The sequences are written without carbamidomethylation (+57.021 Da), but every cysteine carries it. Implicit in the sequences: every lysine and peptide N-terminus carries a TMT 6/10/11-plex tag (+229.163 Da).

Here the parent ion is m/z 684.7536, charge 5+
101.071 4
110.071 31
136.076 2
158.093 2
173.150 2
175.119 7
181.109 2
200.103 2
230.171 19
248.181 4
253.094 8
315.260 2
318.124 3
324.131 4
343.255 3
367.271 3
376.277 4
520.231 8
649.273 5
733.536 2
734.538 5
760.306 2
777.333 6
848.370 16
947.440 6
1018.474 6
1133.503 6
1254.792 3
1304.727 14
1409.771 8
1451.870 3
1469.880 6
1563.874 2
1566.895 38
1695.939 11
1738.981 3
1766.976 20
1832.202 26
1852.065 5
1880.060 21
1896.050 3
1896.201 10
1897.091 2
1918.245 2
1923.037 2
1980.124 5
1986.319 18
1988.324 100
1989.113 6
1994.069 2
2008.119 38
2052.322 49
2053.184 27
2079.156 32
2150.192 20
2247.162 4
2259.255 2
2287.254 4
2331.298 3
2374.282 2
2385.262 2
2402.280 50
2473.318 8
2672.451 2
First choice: AKCFEKN(+0.98)EAIQAAHDAVAQEGQCR
Estimated confidence: near certain
Modifications: deamidation on N7; Chemical formula: C136[13C]12H238N39[15N]3O46S2; Theoretical neutral mass: 3418.7330 Da; Precursor error: -0.4 ppm; Explained intensity: 56%; Order taken from the database: A1-K6, G21-C23
Annotation: Q immonium (101.071) | H immonium (110.071) | y1-NH3 (158.093) | y1 (175.119) | internal-QA (200.103) | intact tag (230.171) | internal-HD (253.094) | y2-NH3 (318.124) | internal-AHD (324.131) | y4 (520.231) | y5 (649.273) | y6-NH3 (760.306) | y6 (777.333) | y7 (848.370) | y8 (947.440) | y9 (1018.474) | y10 (1133.503) | b6 (1451.870) | b7 (1566.895) | b8 (1695.939) | a9 (1738.981) | b9 (1766.976) | a10 (1852.065) | b10 (1880.060) | a11 (1980.124) | b11 (2008.119) | b12 (2079.156) | b13 (2150.192) | a14 (2259.255) | b14 (2287.254) | a15 (2374.282) | b15-NH3 (2385.262) | b15 (2402.280) | b16 (2473.318)

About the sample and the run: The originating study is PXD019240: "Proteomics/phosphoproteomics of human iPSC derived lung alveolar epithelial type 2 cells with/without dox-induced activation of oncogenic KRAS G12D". Biological source: Homo sapiens. Recorded for this sample: strain: iPSC line with NKX2-1 GFP and SFTPC tdTomato reporters; material: iPSC-derived alveolar epithelial type 2 cells; genotype: doxycycline-inducible KRAS G12D in AAVS1; extract: whole proteome; tmt mix: doxycycline vs vehicle. Digestion: trypsin. The experiment used Q Exactive HF-X as its mass spectrometer. Multiply charged fragments may be listed at their singly charged m/z, since the data were charge-deconvoluted.